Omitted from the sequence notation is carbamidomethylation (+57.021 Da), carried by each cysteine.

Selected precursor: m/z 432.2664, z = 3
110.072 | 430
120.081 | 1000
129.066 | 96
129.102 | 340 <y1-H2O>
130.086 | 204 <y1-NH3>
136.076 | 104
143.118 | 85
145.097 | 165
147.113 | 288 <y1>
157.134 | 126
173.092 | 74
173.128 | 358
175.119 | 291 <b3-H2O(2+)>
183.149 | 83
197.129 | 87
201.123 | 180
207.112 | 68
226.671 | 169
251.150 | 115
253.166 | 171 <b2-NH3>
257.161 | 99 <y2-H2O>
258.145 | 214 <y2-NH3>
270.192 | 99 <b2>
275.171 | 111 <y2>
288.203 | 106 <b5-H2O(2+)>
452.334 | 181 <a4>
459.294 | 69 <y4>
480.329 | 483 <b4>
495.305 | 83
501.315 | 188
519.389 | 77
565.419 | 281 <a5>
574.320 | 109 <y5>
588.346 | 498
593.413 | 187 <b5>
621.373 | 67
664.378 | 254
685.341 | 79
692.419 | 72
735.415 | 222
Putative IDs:
1) LRPLLQDAIQK (confidence 0.99)
Modified residues: none; Molecular formula: C58H103N17O16; Calculated monoisotopic mass: 1293.7769 Da; Matched intensity: 41%; Bond coverage: 7 of 10; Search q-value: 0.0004; Precursor neutral mass: 1293.777 Da

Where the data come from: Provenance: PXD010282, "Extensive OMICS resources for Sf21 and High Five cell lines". The study covers Spodoptera frugiperda and Trichoplusia ni. Experimental condition: strain: Sf21; material: cells; extract: tryptic peptides, high pH reversed-phase prefractionated; method: MaxQuant Andromeda peak list, HCD FTMS. Protease for the digest: trypsin. Where isotope peaks gave a fragment's charge, it was converted to its singly charged m/z.